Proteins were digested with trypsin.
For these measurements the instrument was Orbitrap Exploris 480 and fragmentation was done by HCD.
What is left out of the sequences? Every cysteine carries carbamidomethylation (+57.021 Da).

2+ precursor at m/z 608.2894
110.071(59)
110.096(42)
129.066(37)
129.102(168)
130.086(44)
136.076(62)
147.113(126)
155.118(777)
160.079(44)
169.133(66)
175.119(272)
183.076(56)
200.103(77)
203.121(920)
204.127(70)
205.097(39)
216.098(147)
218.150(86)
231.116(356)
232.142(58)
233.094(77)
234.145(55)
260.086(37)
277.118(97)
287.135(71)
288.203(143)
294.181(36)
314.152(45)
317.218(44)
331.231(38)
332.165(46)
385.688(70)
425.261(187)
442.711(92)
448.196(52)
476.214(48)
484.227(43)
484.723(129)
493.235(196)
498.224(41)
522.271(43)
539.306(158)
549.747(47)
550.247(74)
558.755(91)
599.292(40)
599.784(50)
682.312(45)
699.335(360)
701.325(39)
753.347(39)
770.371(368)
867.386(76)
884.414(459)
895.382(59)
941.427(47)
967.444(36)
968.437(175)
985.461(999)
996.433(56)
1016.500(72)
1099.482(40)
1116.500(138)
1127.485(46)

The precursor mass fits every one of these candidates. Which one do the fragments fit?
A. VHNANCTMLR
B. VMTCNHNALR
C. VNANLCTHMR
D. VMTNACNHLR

Choice D (VMTNACNHLR).

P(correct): 99%
Ion assignments: 110.07 (H immonium), 175.12 (y1), 203.12 (a2), 216.10 (TN internal), 231.12 (b2), 233.09 (MT internal), 287.14 (TNA internal), 288.20 (y2), 314.15 (b3-H2O), 332.17 (b3), 385.69 (y6++), 425.26 (y3), 442.71 (y7++), 484.23 (y8-H2O++), 484.72 (y8-NH3++), 493.24 (y8++), 539.31 (y4), 549.75 (y9-H2O++), 550.25 (y9-NH3++), 558.76 (y9++), 682.31 (y5-NH3), 699.34 (y5), 753.35 (y6-NH3), 770.37 (y6), 867.39 (y7-NH3), 884.41 (y7), 967.44 (y8-H2O), 968.44 (y8-NH3), 985.46 (y8), 1099.48 (y9-NH3), 1116.50 (y9)